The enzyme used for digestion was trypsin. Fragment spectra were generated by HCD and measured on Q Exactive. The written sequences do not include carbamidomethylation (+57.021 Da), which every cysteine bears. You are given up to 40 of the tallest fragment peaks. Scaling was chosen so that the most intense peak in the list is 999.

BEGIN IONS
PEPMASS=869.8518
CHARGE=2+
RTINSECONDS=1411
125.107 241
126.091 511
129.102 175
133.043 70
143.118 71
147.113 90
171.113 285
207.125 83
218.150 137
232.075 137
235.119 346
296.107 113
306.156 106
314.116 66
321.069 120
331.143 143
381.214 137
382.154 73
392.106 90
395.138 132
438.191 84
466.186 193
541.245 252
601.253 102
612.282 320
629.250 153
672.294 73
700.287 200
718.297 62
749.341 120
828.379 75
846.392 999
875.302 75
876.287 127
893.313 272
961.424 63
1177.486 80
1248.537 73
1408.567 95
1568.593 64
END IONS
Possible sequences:
1. (ac)-KCCATDDPHACYAK - very likely
Elemental formula: C70H107N21O25S3
Calculated monoisotopic mass: 1737.6909 Da
Order taken from the database: T5-D6
Fragment annotation: 129.102: y1-H2O, 133.043: imm C(cam), 143.118: a1, 147.113: y1, 171.113: b1, 207.125: internal-PH-CO, 218.150: y2, 232.075: internal-CA, 235.119: internal-PH, 306.156: internal-PHA, 314.116: b2-NH3, 321.069: internal-CC, 331.143: b2, 381.214: y3, 392.106: internal-CCA, 395.138: internal-ACY, 466.186: internal-PHAC, 541.245: y4, 612.282: y5, 629.250: internal-PHACY, 700.287: internal-PHACYA, 749.341: y6, 846.392: y7, 875.302: b7-H2O, 876.287: b7-NH3, 893.313: b7, 961.424: y8, 1177.486: y10, 1248.537: y11, 1408.567: y12, 1568.593: y13